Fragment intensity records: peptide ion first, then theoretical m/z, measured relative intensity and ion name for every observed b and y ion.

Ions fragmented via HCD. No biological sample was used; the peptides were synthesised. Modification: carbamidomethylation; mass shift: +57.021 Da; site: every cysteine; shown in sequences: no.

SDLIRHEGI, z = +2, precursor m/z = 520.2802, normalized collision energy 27
"132.102","13" <y1>
"189.123","13" <y2>
"203.066","18" <b2>
"316.150","29" <b3>
"318.166","8" <y3>
"361.701","18" <b6²⁺>
"362.709","10" <y6²⁺>
"419.251","100" <y7²⁺>
"426.222","71" <b7²⁺>
"429.234","5" <b4>
"454.733","68" <b8²⁺>
"455.225","38" <y4>
"476.764","24" <y8²⁺>
"585.336","21" <b5>
"611.326","55" <y5>
"722.394","41" <b6>
"724.410","52" <y6>
"837.494","29" <y7>
"851.437","8" <b7>
"908.458","6" <b8>

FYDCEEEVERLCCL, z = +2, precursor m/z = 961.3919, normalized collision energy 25
"292.133","66" <y2>
"311.139","54" <b2>
"721.348","50" <y5>
"850.391","89" <y6>
"949.459","57" <y7>
"1078.502","71" <y8>
"1207.545","100" <y9>
"1611.645","68" <y12>
"1630.651","64" <b12>

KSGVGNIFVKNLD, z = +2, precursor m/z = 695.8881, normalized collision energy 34
"134.045","10" <y1>
"216.134","29" <b2>
"247.129","39" <y2>
"273.156","9" <b3>
"328.690","4" <b7²⁺>
"361.172","22" <y3>
"372.224","27" <b4>
"402.224","3" <b8²⁺>
"429.246","11" <b5>
"451.758","2" <b9²⁺>
"489.267","100" <y4>
"515.806","7" <b10²⁺>
"543.289","25" <b6>
"572.827","83" <b11²⁺>
"588.325","26" <y11²⁺>
"588.335","26" <y5>
"629.369","36" <b12²⁺>
"656.373","56" <b7>
"735.404","16" <y6>
"803.441","47" <b8>
"848.488","3" <y7>
"902.509","77" <b9>
"962.531","2" <y8>
"1019.552","6" <y9>
"1030.604","22" <b10>
"1144.647","3" <b11>
"1175.642","4" <y11>
"1262.674","4" <y12>

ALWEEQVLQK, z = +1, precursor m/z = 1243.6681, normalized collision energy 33
"147.113","4" <y1>
"185.128","5" <b2>
"275.171","15" <y2>
"371.208","33" <b3>
"388.255","37" <y3>
"487.324","43" <y4>
"500.250","48" <b4>
"615.382","30" <y5>
"629.293","55" <b5>
"744.425","25" <y6>
"757.352","83" <b6>
"856.420","100" <b7>
"873.468","12" <y7>
"969.504","25" <b8>
"1059.547","15" <y8>
"1097.563","6" <b9>

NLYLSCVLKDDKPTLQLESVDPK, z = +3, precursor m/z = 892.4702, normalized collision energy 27
"147.113","3" <y1>
"228.134","16" <b2>
"244.166","100" <y2>
"359.193","2" <y3>
"391.198","20" <b3>
"458.261","1" <y4>
"504.282","4" <b4>
"545.293","3" <y5>
"546.299","1" <b9²⁺>
"591.314","1" <b5>
"613.835","6" <y11²⁺>
"674.336","2" <y6>
"677.882","2" <y12²⁺>
"725.374","2" <b12²⁺>
"735.396","3" <y13²⁺>
"751.344","1" <b6>
"787.420","3" <y7>
"792.909","1" <y14²⁺>
"850.413","2" <b7>
"856.957","1" <y15²⁺>
"880.966","1" <b15²⁺>
"913.499","2" <y16²⁺>
"915.478","3" <y8>
"944.995","1" <b16²⁺>
"963.033","1" <y17²⁺>
"1028.562","1" <y9>
"1043.048","1" <y18²⁺>
"1066.059","1" <b18²⁺>
"1086.564","4" <y19²⁺>
"1129.610","1" <y10>
"1143.106","3" <y20²⁺>
"1206.619","2" <b10>
"1216.623","11" <b21²⁺>
"1224.638","4" <y21²⁺>
"1226.663","8" <y11>
"1321.646","2" <b11>
"1354.758","1" <y12>
"1449.741","2" <b12>
"1469.785","1" <y13>
"1584.812","1" <y14>

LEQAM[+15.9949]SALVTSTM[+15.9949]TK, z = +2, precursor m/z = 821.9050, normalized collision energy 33
"147.113","7" <y1>
"243.134","54" <b2>
"248.160","20" <y2>
"371.193","64" <b3>
"395.196","27" <y3>
"442.230","30" <b4>
"496.244","27" <y4>
"583.276","47" <y5>
"589.265","7" <b5>
"676.297","3" <b6>
"684.323","100" <y6>
"747.334","8" <b7>
"783.392","64" <y7>
"860.418","5" <b8>
"896.476","45" <y8>
"967.513","23" <y9>
"1054.545","45" <y10>
"1201.580","17" <y11>
"1272.617","16" <y12>
"1400.676","2" <y13>

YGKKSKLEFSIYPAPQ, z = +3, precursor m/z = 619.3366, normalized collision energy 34
"147.076","30" <y1>
"221.092","1" <b2>
"244.129","100" <y2>
"315.166","1" <y3>
"349.187","2" <b3>
"477.282","1" <b4>
"541.306","2" <b9²⁺>
"564.314","1" <b5>
"584.822","6" <b10²⁺>
"641.364","8" <b11²⁺>
"722.895","8" <b12²⁺>
"771.422","3" <b13²⁺>
"806.940","5" <b14²⁺>
"934.536","2" <b8>
"1081.604","3" <b9>
"1168.636","2" <b10>
"1281.720","3" <b11>
"1444.783","2" <b12>